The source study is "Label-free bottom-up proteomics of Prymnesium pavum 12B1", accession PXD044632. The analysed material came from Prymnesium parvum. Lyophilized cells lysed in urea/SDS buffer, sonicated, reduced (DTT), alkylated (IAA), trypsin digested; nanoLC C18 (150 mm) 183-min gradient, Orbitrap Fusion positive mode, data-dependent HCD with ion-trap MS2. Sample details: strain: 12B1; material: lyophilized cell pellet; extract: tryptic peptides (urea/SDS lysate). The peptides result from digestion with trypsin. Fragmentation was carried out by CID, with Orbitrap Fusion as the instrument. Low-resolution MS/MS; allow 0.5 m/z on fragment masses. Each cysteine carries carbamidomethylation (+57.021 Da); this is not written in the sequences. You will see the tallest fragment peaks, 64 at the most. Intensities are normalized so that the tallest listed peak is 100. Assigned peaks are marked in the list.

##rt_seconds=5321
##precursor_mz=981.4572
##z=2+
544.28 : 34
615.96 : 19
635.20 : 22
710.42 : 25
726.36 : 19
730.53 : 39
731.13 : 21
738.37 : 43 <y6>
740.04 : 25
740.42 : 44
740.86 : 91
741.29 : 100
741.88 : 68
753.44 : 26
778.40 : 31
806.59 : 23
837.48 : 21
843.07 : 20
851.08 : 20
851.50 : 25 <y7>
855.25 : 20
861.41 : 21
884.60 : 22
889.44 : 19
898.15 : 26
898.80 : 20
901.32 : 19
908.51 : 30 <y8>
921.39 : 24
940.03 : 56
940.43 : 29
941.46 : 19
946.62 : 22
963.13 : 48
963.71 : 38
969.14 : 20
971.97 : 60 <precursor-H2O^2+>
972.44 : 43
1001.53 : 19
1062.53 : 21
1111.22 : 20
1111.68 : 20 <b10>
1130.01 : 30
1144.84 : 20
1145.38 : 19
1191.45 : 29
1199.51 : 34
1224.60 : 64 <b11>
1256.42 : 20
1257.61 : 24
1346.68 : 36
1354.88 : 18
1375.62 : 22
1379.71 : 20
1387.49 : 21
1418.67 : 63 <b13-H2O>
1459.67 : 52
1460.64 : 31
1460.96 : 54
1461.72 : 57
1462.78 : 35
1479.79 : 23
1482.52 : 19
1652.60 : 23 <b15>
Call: LMDIDSEHLGIPDTDYK (confidence 0.90)
Molecular formula: C85H132N20O31S
Precursor error: -4.6 ppm
Cleavages seen: 4 of 16
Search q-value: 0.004